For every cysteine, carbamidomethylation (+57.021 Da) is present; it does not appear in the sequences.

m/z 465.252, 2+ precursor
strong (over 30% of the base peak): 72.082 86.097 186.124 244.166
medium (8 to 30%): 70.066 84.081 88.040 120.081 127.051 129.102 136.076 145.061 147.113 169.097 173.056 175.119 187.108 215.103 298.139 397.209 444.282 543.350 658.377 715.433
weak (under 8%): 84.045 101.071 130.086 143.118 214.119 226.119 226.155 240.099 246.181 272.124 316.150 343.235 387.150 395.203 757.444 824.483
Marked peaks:
mz,ion
147.113,y1 +K
244.166,y2 +P
343.235,y3 +V
444.282,y4 +T
543.350,y5 +V
658.377,y6 +D
757.444,y7 +V
173.056,b2 +GD
272.124,b3 +V
387.150,b4 +D
129.102,y1-H2O
130.086,y1-NH3
226.155,y2-H2O
145.061,a2
187.108,internal DV-CO
215.103,internal DV
298.139,internal DVT-H2O
316.150,internal DVT
70.066,imm(P)
72.082,imm(V)
84.081,imm(K-NH3)
88.040,imm(D)
Call: GDVDVTVPK
ID confidence: strong, 90%
Chemical formula: C40H68N10O15; Theoretical neutral mass: 928.4866 Da; Matched intensity: 66%; Backbone bonds with an ion: 7 of 8; Protein: AHNAK nucleoprotein (Ahnak, E9Q616)

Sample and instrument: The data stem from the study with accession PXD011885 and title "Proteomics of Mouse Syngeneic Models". Origin (species): Mus musculus. Experimental condition: strain: EMT6; tumor type: breast cancer; extract: membrane-enriched fraction. Digestion: trypsin. The instrument in this experiment was Q Exactive; ions were fragmented by HCD.